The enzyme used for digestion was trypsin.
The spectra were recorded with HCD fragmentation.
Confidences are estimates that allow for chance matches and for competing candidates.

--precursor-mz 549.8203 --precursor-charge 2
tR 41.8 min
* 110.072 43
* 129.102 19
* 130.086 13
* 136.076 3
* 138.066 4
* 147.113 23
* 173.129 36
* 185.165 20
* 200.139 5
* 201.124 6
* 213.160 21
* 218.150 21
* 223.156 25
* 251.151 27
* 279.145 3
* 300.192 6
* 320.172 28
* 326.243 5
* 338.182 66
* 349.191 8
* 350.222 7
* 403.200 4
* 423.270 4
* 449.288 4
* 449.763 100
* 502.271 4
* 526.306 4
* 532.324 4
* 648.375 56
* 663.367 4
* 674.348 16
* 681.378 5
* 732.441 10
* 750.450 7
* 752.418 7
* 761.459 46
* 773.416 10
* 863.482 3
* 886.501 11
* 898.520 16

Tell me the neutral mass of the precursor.
Neutral mass: 1097.626 Da; formula: (m/z − 1.00728) × 2.

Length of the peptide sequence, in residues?
Its length is 10 residues.

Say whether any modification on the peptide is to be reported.
No, nothing to report.

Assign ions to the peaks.
y1 +K (147.113), y2 +A (218.150), y3 +M (349.191), y6 +VVT (648.375), y7 +I (761.459), y8 +H (898.520), y8²⁺ (449.763), b2 +SI (201.124), b3 +H (338.182), b7 (750.450), y1-H2O (129.102), y1-NH3 (130.086), y2-H2O (200.139), b3-H2O (320.172), b5-H2O (532.324), b7-H2O (732.441), b8-H2O (863.482), a2 (173.129), internal-IV-CO (185.165), internal-IV (213.160), internal-IH-CO (223.156), internal-IH (251.151), internal-VVT (300.192), internal-VTMA (403.200), internal-HIVV (449.288), imm. H (110.072)

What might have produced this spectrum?
SIHIVVTMAK (confidence 99%)

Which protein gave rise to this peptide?
Signaling lymphocytic activation molecule (SLAMF1, Q13291), residues 59 to 68.

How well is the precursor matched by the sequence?
A theoretical m/z of 549.8206 puts the error at -0.6 ppm.

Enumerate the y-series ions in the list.
y1, y2, y3, y6, y7 and y8.

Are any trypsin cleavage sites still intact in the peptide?
There are none.